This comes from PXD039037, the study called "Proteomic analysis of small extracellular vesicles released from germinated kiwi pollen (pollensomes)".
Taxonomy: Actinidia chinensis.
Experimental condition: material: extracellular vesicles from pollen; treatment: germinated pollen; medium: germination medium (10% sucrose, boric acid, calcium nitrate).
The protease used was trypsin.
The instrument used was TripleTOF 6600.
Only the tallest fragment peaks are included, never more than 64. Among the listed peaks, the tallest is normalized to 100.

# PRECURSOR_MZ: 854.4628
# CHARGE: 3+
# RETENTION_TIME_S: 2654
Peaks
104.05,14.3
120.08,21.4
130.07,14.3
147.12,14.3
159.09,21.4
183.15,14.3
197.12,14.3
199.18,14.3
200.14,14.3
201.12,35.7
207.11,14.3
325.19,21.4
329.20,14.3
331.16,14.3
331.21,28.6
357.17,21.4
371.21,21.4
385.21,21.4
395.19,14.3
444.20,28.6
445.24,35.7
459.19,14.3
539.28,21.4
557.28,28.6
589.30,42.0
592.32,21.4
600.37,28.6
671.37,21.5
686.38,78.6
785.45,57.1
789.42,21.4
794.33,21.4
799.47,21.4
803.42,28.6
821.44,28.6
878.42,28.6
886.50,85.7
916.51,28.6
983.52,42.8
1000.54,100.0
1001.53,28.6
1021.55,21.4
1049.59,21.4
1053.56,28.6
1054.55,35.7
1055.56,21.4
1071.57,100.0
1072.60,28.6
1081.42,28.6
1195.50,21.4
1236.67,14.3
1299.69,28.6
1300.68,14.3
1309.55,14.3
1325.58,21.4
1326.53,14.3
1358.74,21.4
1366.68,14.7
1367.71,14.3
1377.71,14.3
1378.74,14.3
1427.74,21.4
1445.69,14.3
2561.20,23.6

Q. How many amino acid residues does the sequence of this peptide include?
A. 23 residues in total.

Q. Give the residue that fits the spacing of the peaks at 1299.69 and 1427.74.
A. A difference of 128.05 is observed; it matches glutamine (Q), residue mass 128.06.

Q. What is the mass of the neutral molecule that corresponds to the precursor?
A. Multiplying (m/z − 1.00728) by 3 gives a neutral mass of 2560.367 Da.

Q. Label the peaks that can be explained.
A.
* 1000.54 = y9
* 1071.57 = y10
* 886.50 = y8
* 686.38 = y6
* 785.45 = y7
* 983.52 = y9-NH3
* 589.30 = b5-H2O
* 201.12 = internal LS
* 445.24 = y4
* 1054.55 = y10-NH3
* 444.20 = internal SLQD
* 803.42 = b7-H2O
* 821.44 = b7
* 916.51 = b8-H2O
* 1053.56 = y10-H2O
* 1299.69 = y12
* 325.19 = b3-H2O
* 357.17 = internal LQD
* 1021.55 = b9
* 1427.74 = y13
* 147.12 = y1
* 331.16 = internal TQT
* 1377.71 = b12

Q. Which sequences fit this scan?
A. {"LTQTYLTLSLQDIANTVQLNSPK": "99%"}

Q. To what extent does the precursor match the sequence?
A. The error is -3.2 ppm relative to the theoretical m/z of 854.4656.

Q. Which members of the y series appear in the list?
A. y1, y4, y6, y7, y8, y9, y10, y12 and y13.

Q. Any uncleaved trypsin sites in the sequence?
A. None present.